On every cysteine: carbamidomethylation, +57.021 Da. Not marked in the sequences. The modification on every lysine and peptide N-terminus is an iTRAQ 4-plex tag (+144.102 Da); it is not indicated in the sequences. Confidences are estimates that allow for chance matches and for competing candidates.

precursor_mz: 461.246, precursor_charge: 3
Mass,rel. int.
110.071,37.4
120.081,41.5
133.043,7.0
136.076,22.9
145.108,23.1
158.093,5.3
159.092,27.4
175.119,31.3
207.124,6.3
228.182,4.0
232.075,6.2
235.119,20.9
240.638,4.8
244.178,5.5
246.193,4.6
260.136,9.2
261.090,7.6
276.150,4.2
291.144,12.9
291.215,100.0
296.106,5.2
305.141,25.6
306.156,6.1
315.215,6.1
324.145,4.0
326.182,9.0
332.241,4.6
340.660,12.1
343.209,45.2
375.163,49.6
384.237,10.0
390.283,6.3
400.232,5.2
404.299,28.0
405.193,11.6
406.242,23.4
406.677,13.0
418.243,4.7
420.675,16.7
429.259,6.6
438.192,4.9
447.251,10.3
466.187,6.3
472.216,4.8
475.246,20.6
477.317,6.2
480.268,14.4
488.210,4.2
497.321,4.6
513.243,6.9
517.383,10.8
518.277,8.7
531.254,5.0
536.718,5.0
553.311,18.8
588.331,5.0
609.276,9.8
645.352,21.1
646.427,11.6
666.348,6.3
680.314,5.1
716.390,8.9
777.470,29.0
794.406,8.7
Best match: VACIGAWHPAR
Posterior probability: 99%
Molecular formula: C59[13C]3H96N19[15N]O14S | Monoisotopic mass: 1380.7207 Da | Backbone bonds with an ion: 9 of 10 | Neutral mass: 1380.716 Da | Residues the ladder does not order: P9-A10
Peak labels:
110.071,H immonium
133.043,C(cam) immonium
145.108,tag ion
158.093,y_1-NH3
159.092,W immonium
175.119,y_1
240.638,y_4²⁺
244.178,b_1
306.156,internal HPA
315.215,b_2
326.182,y_3-NH3
343.209,y_3
447.251,a_3
475.246,b_3
480.268,y_4
588.331,b_4
645.352,b_5
666.348,y_5
716.390,b_6
794.406,y_7

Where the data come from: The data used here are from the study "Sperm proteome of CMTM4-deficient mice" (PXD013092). The biological source of the sample is Mus musculus. Cleaved with trypsin. Source instrument: Q Exactive.